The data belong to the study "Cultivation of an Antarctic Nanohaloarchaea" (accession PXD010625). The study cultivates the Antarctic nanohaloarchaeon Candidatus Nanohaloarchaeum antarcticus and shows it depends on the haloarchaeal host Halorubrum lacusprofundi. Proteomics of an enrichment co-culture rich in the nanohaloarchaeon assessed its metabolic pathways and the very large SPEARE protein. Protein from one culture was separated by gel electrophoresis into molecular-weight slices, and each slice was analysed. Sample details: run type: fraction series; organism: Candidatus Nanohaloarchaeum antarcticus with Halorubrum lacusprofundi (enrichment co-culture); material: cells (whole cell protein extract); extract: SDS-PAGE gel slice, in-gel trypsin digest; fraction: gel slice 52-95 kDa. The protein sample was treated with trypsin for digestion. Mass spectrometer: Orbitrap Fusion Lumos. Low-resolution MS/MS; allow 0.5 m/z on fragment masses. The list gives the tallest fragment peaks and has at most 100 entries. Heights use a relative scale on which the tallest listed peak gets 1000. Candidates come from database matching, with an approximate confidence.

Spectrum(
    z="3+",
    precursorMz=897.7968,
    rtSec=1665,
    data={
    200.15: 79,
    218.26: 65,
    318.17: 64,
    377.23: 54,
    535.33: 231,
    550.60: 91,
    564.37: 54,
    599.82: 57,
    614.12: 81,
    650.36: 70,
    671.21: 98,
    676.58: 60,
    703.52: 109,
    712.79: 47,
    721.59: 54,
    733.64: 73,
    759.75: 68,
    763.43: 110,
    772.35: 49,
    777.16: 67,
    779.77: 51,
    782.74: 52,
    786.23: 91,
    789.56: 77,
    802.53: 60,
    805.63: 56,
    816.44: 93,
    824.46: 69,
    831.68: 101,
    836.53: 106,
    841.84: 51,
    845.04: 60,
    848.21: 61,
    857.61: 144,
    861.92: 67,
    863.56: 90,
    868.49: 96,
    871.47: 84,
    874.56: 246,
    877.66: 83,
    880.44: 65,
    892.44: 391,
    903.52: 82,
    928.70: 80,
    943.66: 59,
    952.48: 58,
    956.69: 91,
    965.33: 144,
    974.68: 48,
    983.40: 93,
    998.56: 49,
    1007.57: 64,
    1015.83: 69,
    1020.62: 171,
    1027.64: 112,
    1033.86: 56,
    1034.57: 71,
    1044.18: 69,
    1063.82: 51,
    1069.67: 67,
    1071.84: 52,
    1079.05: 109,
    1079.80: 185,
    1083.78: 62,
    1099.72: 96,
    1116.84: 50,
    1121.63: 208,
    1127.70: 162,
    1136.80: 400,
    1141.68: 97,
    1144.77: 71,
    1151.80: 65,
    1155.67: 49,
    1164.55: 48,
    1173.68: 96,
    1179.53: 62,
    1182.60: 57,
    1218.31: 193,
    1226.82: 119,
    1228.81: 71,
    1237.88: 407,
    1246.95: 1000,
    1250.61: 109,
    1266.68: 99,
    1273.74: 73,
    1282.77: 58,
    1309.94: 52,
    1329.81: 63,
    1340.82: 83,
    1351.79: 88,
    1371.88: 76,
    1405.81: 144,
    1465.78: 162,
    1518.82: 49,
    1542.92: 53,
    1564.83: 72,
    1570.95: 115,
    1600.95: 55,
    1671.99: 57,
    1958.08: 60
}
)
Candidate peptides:
1) AKGYGGVRPQIVNTETKELDMGEAK 99%
Modifications: none
Chemical formula: C115H191N33O39S
Calculated mass: 2690.3698 Da
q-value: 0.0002
Precursor neutral mass: 2690.369 Da
Peak annotations: y2 at 218.26; y5 at 535.33; b11^2 at 564.37; b12^2 at 614.12; y6 at 650.36; b13^2 at 671.21; y12^2 at 676.58; b14^2 at 721.59; y7 at 763.43; b15^2 at 786.23; b8 at 789.56; y23^3 at 831.68; b16^2 at 836.53; b9-H2O or y24-H2O^3 at 868.49; y8-H2O or y24^3 at 874.56; y8 at 892.44; y16^2 at 903.52; b18^2 at 965.33; y9 at 1020.62; b20^2 at 1079.05; y19^2 at 1079.80; a11 or y20-NH3^2 at 1099.72; y10 at 1121.63; b11 at 1127.70; y21^2 at 1136.80; b21^2 at 1144.77; y22^2 at 1218.31; b12 at 1226.82; b23-H2O^2 at 1228.81; b23^2 at 1237.88; y23^2 at 1246.95; y11 at 1250.61; b13 at 1340.82; y12 at 1351.79; y13 at 1465.78; y14 at 1564.83; b15 at 1570.95; b16 at 1671.99